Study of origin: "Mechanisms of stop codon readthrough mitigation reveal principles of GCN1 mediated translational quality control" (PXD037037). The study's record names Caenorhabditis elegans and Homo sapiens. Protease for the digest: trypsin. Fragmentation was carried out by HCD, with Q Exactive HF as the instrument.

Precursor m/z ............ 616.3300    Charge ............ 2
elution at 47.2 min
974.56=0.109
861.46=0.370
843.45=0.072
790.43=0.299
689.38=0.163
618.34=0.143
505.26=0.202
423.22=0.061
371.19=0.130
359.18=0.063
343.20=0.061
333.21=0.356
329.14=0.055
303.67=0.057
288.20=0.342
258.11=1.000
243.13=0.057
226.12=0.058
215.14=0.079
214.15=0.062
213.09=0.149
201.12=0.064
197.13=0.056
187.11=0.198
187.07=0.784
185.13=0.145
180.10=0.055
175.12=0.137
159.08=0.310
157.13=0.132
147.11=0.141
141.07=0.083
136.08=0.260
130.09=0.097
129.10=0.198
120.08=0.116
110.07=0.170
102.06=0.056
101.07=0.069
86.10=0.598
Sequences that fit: {"DAALATALGDK(cm)K": "75%"}
Measured neutral mass: 1230.645 Da
Peaks accounted for: 147.11 y1, 333.21 y2, 505.26 y4, 618.34 y5, 689.38 y6, 790.43 y7, 861.46 y8, 974.56 y9, 187.07 b2, 258.11 b3, 371.19 b4, 129.10 y1-H2O, 130.09 y1-NH3, 843.45 y8-H2O, 159.08 a2, 343.20 a4, 157.13 AL-CO internal, 185.13 AL internal, 86.10 immonium L/I